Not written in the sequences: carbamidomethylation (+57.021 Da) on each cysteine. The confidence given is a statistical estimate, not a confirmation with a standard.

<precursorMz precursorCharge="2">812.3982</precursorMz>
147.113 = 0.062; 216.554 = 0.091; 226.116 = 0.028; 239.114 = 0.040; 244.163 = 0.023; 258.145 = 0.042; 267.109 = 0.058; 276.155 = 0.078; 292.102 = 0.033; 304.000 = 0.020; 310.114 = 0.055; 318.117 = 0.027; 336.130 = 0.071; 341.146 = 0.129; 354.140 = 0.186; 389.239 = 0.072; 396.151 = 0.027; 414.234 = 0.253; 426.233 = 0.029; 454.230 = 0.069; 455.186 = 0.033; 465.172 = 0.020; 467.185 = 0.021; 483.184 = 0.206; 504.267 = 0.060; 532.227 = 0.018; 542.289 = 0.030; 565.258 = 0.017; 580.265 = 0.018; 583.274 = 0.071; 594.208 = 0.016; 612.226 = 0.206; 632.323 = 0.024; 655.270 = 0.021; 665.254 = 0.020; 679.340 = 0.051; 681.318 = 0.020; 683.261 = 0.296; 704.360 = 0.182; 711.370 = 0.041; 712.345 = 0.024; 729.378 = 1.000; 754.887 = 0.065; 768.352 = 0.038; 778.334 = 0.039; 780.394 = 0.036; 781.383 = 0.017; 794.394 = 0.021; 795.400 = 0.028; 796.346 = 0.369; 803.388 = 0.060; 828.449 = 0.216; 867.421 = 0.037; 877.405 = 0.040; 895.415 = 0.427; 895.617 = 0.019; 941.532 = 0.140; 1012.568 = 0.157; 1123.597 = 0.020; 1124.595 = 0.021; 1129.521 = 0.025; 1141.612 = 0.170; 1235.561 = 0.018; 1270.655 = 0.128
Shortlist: {"DTHEEALVPQDIEK": "99%"}
PTMs: none; Chemical formula: C69H110N18O27; Calculated monoisotopic mass: 1622.7788 Da; Matched intensity: 85%
Annotated peaks:
147.113  y(1)
239.114  int TH
258.145  y(2)-H2O
267.109  int HE
276.155  y(2)
336.130  b(3)-H2O
341.146  int PQD
354.140  b(3)
389.239  y(3)
396.151  int HEE
454.230  int PQDI
455.186  a(4)
465.172  b(4)-H2O
467.185  int HEEA
483.184  b(4)
504.267  y(4)
583.274  int PQDIE
612.226  b(5)
632.323  y(5)
655.270  a(6)
665.254  b(6)-H2O
683.261  b(6)
704.360  y(12)++
711.370  y(6)-H2O
712.345  y(6)-NH3
729.378  y(6)
754.887  y(13)++
768.352  a(7)
778.334  b(7)-H2O
796.346  b(7)
803.388  precursor-H2O++
828.449  y(7)
867.421  a(8)
877.405  b(8)-H2O
895.415  b(8)
941.532  y(8)
1012.568  y(9)
1123.597  y(10)-H2O
1124.595  y(10)-H2O 13C
1141.612  y(10)
1235.561  b(11)
1270.655  y(11)

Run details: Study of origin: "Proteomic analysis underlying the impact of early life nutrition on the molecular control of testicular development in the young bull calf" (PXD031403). In terms of species, the sample is from Bos taurus. Experimental condition: material: testes parenchyma. Cleavage enzyme: trypsin. Fragmentation was carried out by HCD, with Q Exactive as the instrument.